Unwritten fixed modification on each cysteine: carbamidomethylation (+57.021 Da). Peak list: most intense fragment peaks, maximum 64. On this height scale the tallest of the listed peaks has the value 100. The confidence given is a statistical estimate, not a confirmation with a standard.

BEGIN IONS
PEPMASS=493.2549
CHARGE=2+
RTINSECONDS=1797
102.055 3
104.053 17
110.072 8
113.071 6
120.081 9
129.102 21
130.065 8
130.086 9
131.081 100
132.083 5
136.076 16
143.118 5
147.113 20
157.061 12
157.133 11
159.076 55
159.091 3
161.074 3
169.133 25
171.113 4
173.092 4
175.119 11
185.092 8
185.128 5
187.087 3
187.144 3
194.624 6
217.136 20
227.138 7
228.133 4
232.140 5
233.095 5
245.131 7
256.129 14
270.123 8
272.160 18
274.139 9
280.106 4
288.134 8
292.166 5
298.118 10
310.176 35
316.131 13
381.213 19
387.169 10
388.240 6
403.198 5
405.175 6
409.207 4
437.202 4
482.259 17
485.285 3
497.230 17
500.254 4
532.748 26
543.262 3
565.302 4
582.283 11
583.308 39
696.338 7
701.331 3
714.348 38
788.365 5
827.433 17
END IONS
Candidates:
* SALMTTAYK (confidence 0.99)
Elemental formula: C43H72N10O14S
Precursor mass error: +0.2 ppm
Bonds covered: 7 of 8
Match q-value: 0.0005
Precursor neutral mass: 984.495 Da
Assignments: y1 147.113 | y2 310.176 | y3 381.213 | y4 482.259 | y5 583.308 | y6 714.348 | y7 827.433 | b2 159.076 | b3 272.160 | b4 403.198 | y1-H2O 129.102 | y1-NH3 130.086 | y2-H2O 292.166 | y5-H2O 565.302 | y6-H2O 696.338 | a2 131.081 | internal AL-CO 157.133 | internal TA 173.092 | internal AL 185.128 | internal LM-CO 217.136 | internal MT 233.095 | internal LM 245.131 | internal TTA-H2O 256.129 | internal TTA 274.139 | internal TTAY 437.202 | M immonium 104.053 | Y immonium 136.076

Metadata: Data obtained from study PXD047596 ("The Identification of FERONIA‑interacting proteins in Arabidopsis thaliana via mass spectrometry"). Biological source: Arabidopsis thaliana. Peptides were generated by digestion with trypsin. Recorded with HCD fragmentation (instrument: Q Exactive HF-X).